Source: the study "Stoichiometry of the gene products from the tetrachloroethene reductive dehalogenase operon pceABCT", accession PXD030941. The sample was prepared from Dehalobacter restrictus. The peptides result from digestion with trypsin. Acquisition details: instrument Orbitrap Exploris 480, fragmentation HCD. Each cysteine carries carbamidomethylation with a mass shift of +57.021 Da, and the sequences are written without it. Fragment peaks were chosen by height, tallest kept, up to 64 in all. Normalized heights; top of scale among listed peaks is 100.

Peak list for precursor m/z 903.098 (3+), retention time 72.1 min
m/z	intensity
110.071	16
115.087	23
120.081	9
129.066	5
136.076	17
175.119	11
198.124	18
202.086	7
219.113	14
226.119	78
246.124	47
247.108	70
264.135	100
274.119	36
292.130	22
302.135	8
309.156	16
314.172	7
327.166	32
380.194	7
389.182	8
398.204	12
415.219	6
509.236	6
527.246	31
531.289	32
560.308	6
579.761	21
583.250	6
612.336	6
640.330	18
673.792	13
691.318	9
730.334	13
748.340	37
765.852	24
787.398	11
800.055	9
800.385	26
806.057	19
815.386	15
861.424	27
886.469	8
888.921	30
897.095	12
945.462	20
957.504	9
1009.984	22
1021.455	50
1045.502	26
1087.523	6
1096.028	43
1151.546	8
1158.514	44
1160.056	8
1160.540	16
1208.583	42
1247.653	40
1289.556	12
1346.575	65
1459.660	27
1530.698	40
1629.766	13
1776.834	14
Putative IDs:
#1 QYPQTAEIFVALGMHCLGCPSATR | firm
Modified residues: only the fixed ones
Theoretical neutral mass: 2706.2716 Da
Share of listed intensity explained: 78%
Source protein: DUF1858 domain-containing protein (GQ588_11425, A0A857DKF1)
Species: Dehalobacter restrictus
Precursor neutral mass: 2706.272 Da
Interpreted peaks:
a(2)+: 264.135
internal PQ: 226.119
y(12)+: 1346.575
y(9)+: 1021.455
y(10)+: 1158.514
y(20)++: 1096.028
y(22)++: 1208.583
y(14)+: 1530.698
y(7)+: 748.340
b(2)-H2O+: 274.119
internal PQT: 327.166
y(5)+: 531.289
internal PQTAE: 527.246
y(16)++: 888.921
y(8)+: 861.424
y(13)+: 1459.660
y(19)++: 1045.502
y(14)++: 765.852
b(2)+: 292.130
y(18)++: 1009.984
y(10)++: 579.761
y(17)++: 945.462
y(22)+++: 806.057
internal PQTAEI: 640.330
internal PQ-CO: 198.124
imm Y: 136.076
internal PQT-H2O: 309.156
imm H: 110.071
y(15)++: 815.386
y(16)+: 1776.834
y(15)+: 1629.766
y(13)++: 730.334
y(12)++: 673.792
internal PQTA: 398.204
y(11)+: 1289.556
precursor-H2O+++: 897.095
y(1)+: 175.119
y(6)+: 691.318
imm F: 120.081
y(21)-NH3++: 1151.546
internal TAE: 302.135
y(21)++: 1160.056
b(3)+: 389.182
internal AEI: 314.172
internal TAEI: 415.219
y(20)-NH3++: 1087.523